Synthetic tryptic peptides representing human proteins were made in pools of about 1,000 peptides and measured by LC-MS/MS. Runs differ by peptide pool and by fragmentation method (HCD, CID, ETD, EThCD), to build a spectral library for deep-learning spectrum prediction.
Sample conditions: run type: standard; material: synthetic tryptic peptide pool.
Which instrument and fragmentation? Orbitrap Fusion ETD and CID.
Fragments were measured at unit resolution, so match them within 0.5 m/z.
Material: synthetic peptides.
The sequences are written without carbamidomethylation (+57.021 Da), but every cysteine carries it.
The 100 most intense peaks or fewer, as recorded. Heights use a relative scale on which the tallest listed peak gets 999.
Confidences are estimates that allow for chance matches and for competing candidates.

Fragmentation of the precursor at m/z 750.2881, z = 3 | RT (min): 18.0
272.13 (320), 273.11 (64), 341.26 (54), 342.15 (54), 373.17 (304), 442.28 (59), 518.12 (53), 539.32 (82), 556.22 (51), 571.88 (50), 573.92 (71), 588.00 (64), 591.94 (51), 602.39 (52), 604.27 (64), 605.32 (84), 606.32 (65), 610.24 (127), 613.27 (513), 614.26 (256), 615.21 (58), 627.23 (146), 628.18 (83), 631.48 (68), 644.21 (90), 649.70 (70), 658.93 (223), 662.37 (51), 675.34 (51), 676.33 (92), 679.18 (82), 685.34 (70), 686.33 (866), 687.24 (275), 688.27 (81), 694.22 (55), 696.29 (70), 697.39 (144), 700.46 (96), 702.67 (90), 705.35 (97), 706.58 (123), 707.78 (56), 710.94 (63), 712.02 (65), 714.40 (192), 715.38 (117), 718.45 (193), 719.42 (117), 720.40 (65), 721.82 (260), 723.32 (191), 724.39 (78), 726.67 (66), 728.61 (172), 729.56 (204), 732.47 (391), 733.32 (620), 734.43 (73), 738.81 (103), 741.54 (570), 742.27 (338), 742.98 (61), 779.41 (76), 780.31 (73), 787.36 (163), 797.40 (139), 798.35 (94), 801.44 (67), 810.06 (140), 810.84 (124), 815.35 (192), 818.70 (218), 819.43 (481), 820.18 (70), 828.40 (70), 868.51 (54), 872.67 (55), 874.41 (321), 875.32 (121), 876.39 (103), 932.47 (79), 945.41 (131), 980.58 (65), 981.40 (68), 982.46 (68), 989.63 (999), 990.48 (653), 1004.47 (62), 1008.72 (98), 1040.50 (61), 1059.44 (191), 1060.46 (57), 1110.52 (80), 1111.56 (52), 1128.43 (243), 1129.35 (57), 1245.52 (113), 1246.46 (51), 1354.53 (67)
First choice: GECCHTECLGGCSQPEDPR
Confidence: almost certain, 99%
Modified residues: only the fixed ones; Formula: C85H133N29O35S4; Monoisotopic mass: 2247.8402 Da; Cleavages seen: 8 of 18; Neutral mass: 2247.842 Da
Ion assignments:
272.13,y2
373.17,b6^2+
613.27,y5
614.26,y5 isotope
631.48,b11^2+
644.21,b5
723.32,y6-H2O
741.54,y6
810.06,b14-H2O^2+
818.70,b14^2+
828.40,y7
874.41,b7
875.32,b7 isotope
989.63,b17^2+